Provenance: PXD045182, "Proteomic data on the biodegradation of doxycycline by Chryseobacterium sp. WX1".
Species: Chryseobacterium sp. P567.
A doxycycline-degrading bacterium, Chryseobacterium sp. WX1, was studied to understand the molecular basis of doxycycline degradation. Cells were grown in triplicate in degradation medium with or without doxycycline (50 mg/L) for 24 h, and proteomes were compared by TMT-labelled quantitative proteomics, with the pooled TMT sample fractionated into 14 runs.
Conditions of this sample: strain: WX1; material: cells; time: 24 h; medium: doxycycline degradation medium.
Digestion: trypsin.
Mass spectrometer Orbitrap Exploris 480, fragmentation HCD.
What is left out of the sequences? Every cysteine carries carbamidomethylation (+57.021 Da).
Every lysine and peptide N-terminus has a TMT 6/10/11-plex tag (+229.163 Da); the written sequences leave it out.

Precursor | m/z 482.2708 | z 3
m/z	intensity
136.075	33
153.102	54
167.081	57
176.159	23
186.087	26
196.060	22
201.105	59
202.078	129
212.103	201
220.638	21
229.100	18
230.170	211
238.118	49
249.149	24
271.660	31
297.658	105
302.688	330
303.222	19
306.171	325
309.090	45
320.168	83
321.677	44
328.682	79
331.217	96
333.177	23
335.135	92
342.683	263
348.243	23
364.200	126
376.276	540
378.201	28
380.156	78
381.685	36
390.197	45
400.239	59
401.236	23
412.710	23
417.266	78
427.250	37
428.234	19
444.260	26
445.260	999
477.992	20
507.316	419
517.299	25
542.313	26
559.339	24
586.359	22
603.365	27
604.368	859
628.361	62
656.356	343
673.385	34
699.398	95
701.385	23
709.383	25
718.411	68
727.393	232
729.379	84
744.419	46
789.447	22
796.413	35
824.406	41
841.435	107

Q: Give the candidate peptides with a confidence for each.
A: {"TNPNANPMK": "secure"}

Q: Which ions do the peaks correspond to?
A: 445.260 [b2], 604.368 [y3], 376.276 [y1], 507.316 [y2], 656.356 [b4], 302.688 [y3++], 727.393 [b5], 230.170 [whole tag], 212.103 [NP internal], 841.435 [b6], 331.217 [b1], 699.398 [a5], 417.266 [a2], 718.411 [y4], 628.361 [a4], 201.105 [PM-CO internal], 824.406 [b6-NH3], 427.250 [b2-H2O], 186.087 [NA internal], 542.313 [b3], 709.383 [b5-H2O], 701.385 [y4-NH3], 586.359 [y3-H2O], 789.447 [y5], 428.234 [b2-NH3], 303.222 [a1], 229.100 [PM internal]

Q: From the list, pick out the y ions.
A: y1, y2, y3, y4 and y5.